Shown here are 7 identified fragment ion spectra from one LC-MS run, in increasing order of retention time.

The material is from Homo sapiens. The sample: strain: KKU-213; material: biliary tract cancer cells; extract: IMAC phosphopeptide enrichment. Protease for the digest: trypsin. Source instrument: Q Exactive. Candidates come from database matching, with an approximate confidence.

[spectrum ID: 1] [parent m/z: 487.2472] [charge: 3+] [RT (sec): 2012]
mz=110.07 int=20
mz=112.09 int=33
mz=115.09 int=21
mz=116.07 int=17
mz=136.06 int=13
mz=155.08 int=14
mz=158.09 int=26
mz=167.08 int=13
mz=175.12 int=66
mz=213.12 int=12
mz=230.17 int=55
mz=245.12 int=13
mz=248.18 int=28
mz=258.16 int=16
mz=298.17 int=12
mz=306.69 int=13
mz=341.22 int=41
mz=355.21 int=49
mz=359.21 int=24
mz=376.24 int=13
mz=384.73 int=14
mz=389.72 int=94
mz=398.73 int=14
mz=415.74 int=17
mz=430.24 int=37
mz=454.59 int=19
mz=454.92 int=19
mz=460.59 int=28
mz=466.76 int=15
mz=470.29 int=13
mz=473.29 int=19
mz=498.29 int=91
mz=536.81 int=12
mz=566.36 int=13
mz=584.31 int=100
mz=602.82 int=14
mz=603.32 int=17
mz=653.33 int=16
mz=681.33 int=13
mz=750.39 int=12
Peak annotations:
  175.12 y1 +R
  430.24 y4 +PAS
  584.31 y6 +PG
  359.21 b1 +[TMT6plex]-E
  258.16 b2(2+) +R
  306.69 b3(2+) +P
  355.21 b4(2+) +P
  158.09 y1-17
  245.12 y2-17
  653.33 y7-98
  750.39 y8-98
  498.29 b2-17
  298.17 b3-17(2+)
  389.72 b5-98(2+)
  466.76 b7-98(2+)
  454.59 p-98(3+)
  155.08 PG internal
  112.09 imm R-17
  230.17 intact tag
  454.92 p-98(3+) M+1
Candidate sequences:
* [TMT6plex]-ERPPS[Phospho]PGPASR: 0.99
Intensity explained: 67%

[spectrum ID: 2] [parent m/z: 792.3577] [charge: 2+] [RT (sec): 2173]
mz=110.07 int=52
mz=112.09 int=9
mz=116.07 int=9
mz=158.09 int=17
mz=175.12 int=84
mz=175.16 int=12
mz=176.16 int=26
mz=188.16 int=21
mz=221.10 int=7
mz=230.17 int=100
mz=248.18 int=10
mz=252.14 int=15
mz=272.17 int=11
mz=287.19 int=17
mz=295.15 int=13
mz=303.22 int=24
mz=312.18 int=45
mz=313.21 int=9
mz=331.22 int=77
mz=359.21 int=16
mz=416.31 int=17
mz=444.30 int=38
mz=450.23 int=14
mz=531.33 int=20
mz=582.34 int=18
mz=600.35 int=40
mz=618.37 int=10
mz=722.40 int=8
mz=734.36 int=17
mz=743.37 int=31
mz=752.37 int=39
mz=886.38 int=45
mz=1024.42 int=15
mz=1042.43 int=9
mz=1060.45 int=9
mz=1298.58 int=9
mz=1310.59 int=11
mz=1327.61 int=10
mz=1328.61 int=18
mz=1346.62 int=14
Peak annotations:
  175.12 y1 +R
  312.18 y2 +H
  886.38 y7
  331.22 b1 +[TMT6plex]-T
  444.30 b2 +I
  531.33 b3 +S
  158.09 y1-17
  295.15 y2-17
  1042.43 y9-98
  600.35 b4-98
  303.22 a1
  416.31 a2
  743.37 p-98(2+)
  110.07 imm H
  112.09 imm R-17
  230.17 intact tag
Candidate sequences:
* [TMT6plex]-TISS[Phospho]PTSC[Carbamidomethyl]EHR: 0.95
Intensity explained: 64%

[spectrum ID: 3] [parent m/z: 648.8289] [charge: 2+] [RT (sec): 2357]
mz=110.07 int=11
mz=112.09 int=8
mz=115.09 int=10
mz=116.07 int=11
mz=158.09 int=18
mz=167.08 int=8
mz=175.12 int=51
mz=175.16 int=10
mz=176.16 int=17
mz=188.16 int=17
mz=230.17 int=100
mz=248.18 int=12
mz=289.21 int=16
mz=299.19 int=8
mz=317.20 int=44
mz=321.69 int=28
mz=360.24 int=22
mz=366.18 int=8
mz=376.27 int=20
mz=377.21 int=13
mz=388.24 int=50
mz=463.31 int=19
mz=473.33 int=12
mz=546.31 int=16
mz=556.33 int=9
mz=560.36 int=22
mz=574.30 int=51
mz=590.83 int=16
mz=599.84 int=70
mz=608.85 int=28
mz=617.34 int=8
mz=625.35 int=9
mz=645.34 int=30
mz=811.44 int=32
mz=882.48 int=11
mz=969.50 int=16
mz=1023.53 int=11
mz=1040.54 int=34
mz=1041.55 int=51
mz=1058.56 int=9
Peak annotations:
  175.12 y1 +R
  317.20 b1 +[TMT6plex]-S
  388.24 b2 +A
  556.33 b4 +PA
  158.09 y1-17
  811.44 y8-98
  882.48 y9-98
  625.35 b5-98
  289.21 a1
  360.24 a2
  599.84 p-98(2+)
  112.09 imm R-17
  230.17 intact tag
Candidate sequences:
* [TMT6plex]-SAPAS[Phospho]QASLR: 0.90
* [TMT6plex]-SAPASQAS[Phospho]LR: 0.10
The doubt is over which residue is modified.
Intensity explained: 47%

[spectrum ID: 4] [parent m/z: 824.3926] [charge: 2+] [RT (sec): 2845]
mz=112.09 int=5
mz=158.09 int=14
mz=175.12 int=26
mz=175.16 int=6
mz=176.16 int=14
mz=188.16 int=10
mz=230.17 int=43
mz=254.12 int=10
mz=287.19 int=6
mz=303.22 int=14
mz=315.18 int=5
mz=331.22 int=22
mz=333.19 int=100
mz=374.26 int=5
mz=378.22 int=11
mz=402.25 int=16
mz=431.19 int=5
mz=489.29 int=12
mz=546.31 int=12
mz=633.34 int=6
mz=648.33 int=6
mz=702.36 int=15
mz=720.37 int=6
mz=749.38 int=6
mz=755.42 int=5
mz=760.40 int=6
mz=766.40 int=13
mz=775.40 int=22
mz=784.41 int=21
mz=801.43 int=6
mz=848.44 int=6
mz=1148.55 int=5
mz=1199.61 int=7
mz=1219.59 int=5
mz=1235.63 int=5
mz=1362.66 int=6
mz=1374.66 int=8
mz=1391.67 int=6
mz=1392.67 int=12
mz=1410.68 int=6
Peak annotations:
  175.12 y1 +R
  333.19 y3 +GT
  648.33 y6 +SLD
  749.38 y7 +T
  848.44 y8 +V
  331.22 b1 +[TMT6plex]-T
  402.25 b2 +A
  489.29 b3 +S
  546.31 b4 +G
  633.34 b5 +S
  158.09 y1-17
  315.18 y3-18
  431.19 y4-17
  1148.55 y12-98
  1219.59 y13-98
  702.36 b6-98
  801.43 b7-98
  303.22 a1
  374.26 a2
  775.40 p-98(2+)
  112.09 imm R-17
  230.17 intact tag
Candidate sequences:
* [TMT6plex]-TASGSS[Phospho]VTSLDGTR: 0.95
Intensity explained: 69%

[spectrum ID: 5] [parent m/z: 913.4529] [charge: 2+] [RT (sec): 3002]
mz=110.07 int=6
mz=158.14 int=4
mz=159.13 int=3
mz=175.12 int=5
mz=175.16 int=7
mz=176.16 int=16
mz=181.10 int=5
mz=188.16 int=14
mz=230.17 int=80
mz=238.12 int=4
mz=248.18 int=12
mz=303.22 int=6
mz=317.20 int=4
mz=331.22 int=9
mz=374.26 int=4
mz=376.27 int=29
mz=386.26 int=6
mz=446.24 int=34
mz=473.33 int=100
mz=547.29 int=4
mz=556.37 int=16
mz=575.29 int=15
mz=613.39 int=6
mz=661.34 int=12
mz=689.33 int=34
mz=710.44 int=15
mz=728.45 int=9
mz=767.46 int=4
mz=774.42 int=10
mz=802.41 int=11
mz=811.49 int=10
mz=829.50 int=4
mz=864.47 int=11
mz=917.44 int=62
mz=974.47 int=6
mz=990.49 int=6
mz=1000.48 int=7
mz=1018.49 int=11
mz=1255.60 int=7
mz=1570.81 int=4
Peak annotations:
  376.27 y1 +K[TMT6plex]
  473.33 y2 +P
  331.22 b1 +[TMT6plex]-T
  446.24 b2 +D
  575.29 b3 +E
  689.33 b4 +N
  802.41 b5 +I
  917.44 b6 +D
  1018.49 b7 +T
  556.37 y3-98
  613.39 y4-98
  710.44 y5-98
  811.49 y6-98
  1000.48 b7-18
  1255.60 b10-98
  303.22 a1
  547.29 a3
  661.34 a4
  774.42 a5
  990.49 a7
  864.47 p-98(2+)
  230.17 intact tag
Candidate sequences:
* [TMT6plex]-TDENIDTPGT[Phospho]PK[TMT6plex]: 0.99
Intensity explained: 81%

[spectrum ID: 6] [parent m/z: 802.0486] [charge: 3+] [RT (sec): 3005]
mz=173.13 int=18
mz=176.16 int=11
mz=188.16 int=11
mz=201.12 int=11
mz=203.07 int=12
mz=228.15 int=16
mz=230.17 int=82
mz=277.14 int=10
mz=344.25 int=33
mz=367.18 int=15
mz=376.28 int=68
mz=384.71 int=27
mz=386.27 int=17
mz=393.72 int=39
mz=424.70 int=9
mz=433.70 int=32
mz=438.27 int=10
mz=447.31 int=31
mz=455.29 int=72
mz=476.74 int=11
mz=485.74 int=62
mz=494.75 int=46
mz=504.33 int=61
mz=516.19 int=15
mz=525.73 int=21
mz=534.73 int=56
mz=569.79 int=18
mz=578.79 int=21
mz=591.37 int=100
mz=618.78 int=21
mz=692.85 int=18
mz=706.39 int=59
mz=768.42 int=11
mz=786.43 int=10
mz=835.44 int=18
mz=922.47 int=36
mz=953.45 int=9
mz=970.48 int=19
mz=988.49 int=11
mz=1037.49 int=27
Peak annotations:
  376.28 y1 +K[TMT6plex]
  447.31 y2 +A
  504.33 y3 +G
  591.37 y4 +S
  706.39 y5 +D
  835.44 y6 +E
  922.47 y7 +S
  1037.49 y8 +D
  386.27 b1 +[TMT6plex]-R
  277.14 b2(2+) +S[Phospho]
  433.70 b5(2+) +PTD
  534.73 b7(2+) +SD
  455.29 b2-98
  228.15 b2-98(2+)
  367.18 b4-18(2+)
  768.42 b5-98
  384.71 b5-98(2+)
  424.70 b5-18(2+)
  970.48 b7-98
  485.74 b7-98(2+)
  525.73 b7-18(2+)
  578.79 b9-98(2+)
  618.78 b9-18(2+)
  692.85 b11-98(2+)
  173.13 SL-28 internal
  201.12 SL internal
  203.07 DS internal
  516.19 PTDSD internal
  230.17 intact tag
Candidate sequences:
* [TMT6plex]-RS[Phospho]PTDSDVSLDSEDSGAK[TMT6plex]: 0.98
Intensity explained: 82%

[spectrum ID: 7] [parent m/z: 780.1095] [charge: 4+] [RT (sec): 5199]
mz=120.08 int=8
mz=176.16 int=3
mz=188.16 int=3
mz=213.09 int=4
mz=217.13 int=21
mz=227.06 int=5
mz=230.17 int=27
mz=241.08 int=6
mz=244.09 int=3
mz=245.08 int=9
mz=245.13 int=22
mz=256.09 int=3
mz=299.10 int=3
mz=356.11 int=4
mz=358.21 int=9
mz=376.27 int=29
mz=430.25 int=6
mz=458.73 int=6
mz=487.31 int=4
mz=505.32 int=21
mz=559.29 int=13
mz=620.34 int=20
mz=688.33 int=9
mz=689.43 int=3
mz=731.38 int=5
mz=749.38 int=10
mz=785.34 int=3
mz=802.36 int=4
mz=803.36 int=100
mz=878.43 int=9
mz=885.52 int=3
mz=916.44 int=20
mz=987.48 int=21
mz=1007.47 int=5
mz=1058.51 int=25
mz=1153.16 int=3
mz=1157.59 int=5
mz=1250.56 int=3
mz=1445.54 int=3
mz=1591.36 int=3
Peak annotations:
  376.27 y1 +K[TMT6plex]
  505.32 y2 +E
  620.34 y3 +D
  749.38 y4 +E
  878.43 y5 +E
  1007.47 y6 +E
  1250.56 y8 +NE
  430.25 b2 +[TMT6plex]-AE
  559.29 b3 +E
  688.33 b4 +E
  803.36 b5 +D
  916.44 b6 +L
  987.48 b7 +A
  1058.51 b8 +A
  1157.59 b9 +V
  487.31 y2-18
  731.38 y4-18
  785.34 b5-18
  217.13 PF-28 internal
  227.06 ED-18 internal
  244.09 NE internal
  245.08 ED internal
  245.13 PF internal
  358.21 PFL internal
  120.08 imm F
  230.17 intact tag
Candidate sequences:
* [TMT6plex]-AEEEDLAAVPFLAS[Phospho]DNEEEEDEK[TMT6plex]: 0.99
Intensity explained: 89%